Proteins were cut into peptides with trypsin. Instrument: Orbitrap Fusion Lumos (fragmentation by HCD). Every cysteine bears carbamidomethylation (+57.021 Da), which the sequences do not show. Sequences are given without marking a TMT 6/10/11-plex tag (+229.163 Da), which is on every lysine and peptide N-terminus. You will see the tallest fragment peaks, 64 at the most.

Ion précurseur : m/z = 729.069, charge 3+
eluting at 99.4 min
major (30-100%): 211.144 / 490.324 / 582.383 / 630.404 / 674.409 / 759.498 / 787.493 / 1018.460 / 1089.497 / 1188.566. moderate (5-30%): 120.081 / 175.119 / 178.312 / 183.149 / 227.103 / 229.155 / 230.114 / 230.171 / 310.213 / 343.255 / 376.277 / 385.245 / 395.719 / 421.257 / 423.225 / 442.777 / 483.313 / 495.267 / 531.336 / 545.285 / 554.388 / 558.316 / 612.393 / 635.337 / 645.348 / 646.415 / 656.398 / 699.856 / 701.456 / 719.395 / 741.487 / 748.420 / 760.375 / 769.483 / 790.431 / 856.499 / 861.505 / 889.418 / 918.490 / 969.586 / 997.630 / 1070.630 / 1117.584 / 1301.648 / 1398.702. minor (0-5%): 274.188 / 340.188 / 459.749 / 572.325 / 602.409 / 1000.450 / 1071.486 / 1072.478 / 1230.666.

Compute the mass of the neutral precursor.
2184.185 Da, where the mass equals 3 times (m/z − 1.00728).

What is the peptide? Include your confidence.
LFPSIPLVAEEDSHFVR [confident, 99%]

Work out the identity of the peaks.
787.493 b(5), 1089.497 y(9), 674.409 b(4), 490.324 b(2), 1188.566 y(10), 211.144 internal IP, 759.498 a(5), 1018.460 y(8), 645.348 y(5), 656.398 b(4)-H2O, 183.149 internal IP-CO, 889.418 y(7), 1398.702 y(12), 997.630 b(7), 760.375 y(6), 769.483 b(5)-H2O, 343.255 b(1), 1301.648 y(11), 230.171 intact tag, 310.213 internal PLV, 175.119 y(1), 120.081 imm F, 646.415 a(4), 421.257 y(3), 558.316 y(4), 699.856 y(12)(2+), 1072.478 y(9)-NH3, 274.188 y(2), 1000.450 y(8)-H2O, 1071.486 y(9)-H2O